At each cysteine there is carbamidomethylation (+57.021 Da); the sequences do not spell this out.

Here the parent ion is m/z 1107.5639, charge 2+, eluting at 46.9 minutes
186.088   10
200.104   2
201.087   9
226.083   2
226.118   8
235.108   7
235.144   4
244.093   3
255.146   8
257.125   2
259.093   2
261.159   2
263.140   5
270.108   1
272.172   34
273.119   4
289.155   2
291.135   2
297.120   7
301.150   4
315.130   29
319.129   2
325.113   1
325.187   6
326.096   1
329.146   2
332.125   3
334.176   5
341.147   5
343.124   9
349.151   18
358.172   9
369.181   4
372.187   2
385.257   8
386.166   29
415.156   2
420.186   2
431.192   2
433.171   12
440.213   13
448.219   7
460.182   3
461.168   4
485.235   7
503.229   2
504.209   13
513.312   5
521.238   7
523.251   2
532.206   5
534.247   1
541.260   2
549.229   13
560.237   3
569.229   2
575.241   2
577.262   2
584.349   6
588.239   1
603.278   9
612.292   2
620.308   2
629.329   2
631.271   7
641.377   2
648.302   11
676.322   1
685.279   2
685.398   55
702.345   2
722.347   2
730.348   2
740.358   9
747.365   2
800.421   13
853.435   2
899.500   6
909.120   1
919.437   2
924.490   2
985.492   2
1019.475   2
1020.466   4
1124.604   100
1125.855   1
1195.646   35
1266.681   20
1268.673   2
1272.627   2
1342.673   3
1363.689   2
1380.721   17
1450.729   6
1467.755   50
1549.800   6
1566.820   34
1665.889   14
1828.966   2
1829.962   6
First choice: AENAYVVSNAAPQVDTAQIPR (0.99)
Calculated mass: 2213.1077 Da
Precursor mass error: +2.5 ppm
Explained intensity: 81%
Bond coverage: 17 of 20
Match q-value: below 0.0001
Measured neutral mass: 2213.113 Da
Fragment ions: 186.088 [internal NA] | 200.104 [internal AQ] | 201.087 [b2] | 226.083 [internal EN-H2O] | 226.118 [internal PQ] | 235.108 [internal AY] | 235.144 [internal YV-CO] | 244.093 [internal EN] | 255.146 [y2-NH3] | 257.125 [internal NAA] | 263.140 [internal YV] | 272.172 [y2] | 273.119 [internal SNA] | 297.120 [b3-H2O] | 301.150 [internal VSN] | 315.130 [b3] | 325.187 [internal PQV] | 334.176 [internal AYV] | 349.151 [internal NAY] | 358.172 [a4] | 372.187 [internal VSNA] | 385.257 [y3] | 386.166 [b4] | 440.213 [internal PQVD] | 448.219 [internal NAYV] | 513.312 [y4] | 521.238 [a5] | 532.206 [b5-NH3] | 541.260 [internal PQVDT] | 549.229 [b5] | 584.349 [y5] | 631.271 [b6-NH3] | 648.302 [b6] | 685.398 [y6] | 747.365 [b7] | 800.421 [y7] | 899.500 [y8] | 1019.475 [b10] | 1124.604 [y10] | 1195.646 [y11] | 1266.681 [y12] | 1363.689 [y13-NH3] | 1380.721 [y13] | 1450.729 [y14-NH3] | 1467.755 [y14] | 1549.800 [y15-NH3] | 1566.820 [y15] | 1665.889 [y16] | 1828.966 [y17]

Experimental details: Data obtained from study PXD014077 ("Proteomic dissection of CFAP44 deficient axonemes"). Taxonomy: Leishmania mexicana MHOM/GT/2001/U1103. Conditions of this sample: strain: MHOM/GT/2001/U1103 Cas9 T7; material: flagellar skeletons (axonemes) of promastigotes; genotype: parental (Cas9 T7); extract: detergent- and salt-insoluble flagellar skeleton fraction. For digestion, trypsin was used. The measurements used Q Exactive as the mass spectrometer and HCD for fragmentation.